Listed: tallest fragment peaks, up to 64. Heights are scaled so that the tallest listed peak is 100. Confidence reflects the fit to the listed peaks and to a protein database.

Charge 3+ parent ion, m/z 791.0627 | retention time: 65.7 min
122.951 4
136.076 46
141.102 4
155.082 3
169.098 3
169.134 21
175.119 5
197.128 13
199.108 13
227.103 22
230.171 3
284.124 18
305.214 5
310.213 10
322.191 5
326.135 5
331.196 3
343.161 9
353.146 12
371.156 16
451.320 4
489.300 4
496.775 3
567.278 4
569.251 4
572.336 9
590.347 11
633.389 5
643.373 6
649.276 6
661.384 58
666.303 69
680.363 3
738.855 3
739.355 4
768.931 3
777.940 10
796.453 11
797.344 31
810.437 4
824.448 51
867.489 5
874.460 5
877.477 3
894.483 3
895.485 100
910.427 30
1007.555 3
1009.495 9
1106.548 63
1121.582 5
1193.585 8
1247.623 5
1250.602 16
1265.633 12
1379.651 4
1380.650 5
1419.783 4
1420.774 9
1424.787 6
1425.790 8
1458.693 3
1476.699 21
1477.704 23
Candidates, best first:
1. (+304.21)-PSTAYAPEGSPVLMPAYC(+57.02)R, 99%
Modified residues: a TMTpro tag on the N-terminus and carbamidomethylation on C18
Formula: C99[13C]7H164N24[15N]2O31S2
Theoretical neutral mass: 2370.1673 Da
Mass error: -0.4 ppm
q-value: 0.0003
Protein's organism: Mus musculus
Measured neutral mass: 2370.166 Da
Ion assignments:
122.951 4 ?
136.076 46 imm(Y)
141.102 4 internal-AP-CO
155.082 3 ?
169.098 3 internal-AP
169.134 21 internal-PV-CO
175.119 5 y1
197.128 13 internal-PV
199.108 13 internal-PE-CO
227.103 22 internal-PE
230.171 3 ?
284.124 18 internal-PEG
305.214 5 cleaved tag
310.213 10 internal-PVL
322.191 5 ?
326.135 5 ?
331.196 3 ?
343.161 9 ?
353.146 12 ?
371.156 16 internal-PEGS
451.320 4 ?
489.300 4 b2
496.775 3 ?
567.278 4 internal-PEGSPV
569.251 4 y4
572.336 9 b3-H2O
590.347 11 b3
633.389 5 a4
643.373 6 b4-H2O
649.276 6 y5-NH3
661.384 58 b4
666.303 69 y5
680.363 3 ?
738.855 3 y13++
739.355 4 y13++ isotope
768.931 3 ?
777.940 10 ?
796.453 11 a5
797.344 31 y6
810.437 4 ?
824.448 51 b5
867.489 5 a6
874.460 5 ?
877.477 3 b6-H2O
894.483 3 ?
895.485 100 b6
910.427 30 y7
1007.555 3 ?
1009.495 9 y8
1106.548 63 y9
1121.582 5 b8
1193.585 8 y10
1247.623 5 b10-H2O
1250.602 16 y11
1265.633 12 b10
1379.651 4 y12
1380.650 5 y12 isotope
1419.783 4 ?
1420.774 9 ?
1424.787 6 ?
1425.790 8 ?
1458.693 3 y13-H2O
1476.699 21 y13
1477.704 23 y13 isotope

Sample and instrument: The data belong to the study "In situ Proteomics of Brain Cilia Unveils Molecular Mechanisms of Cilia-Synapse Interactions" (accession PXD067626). Sample origin: Mus musculus. Sample conditions: extract: streptavidin-enriched biotinylated proteins; fraction: fraction 6. Protein cleavage by trypsin. Peptides were fragmented with HCD.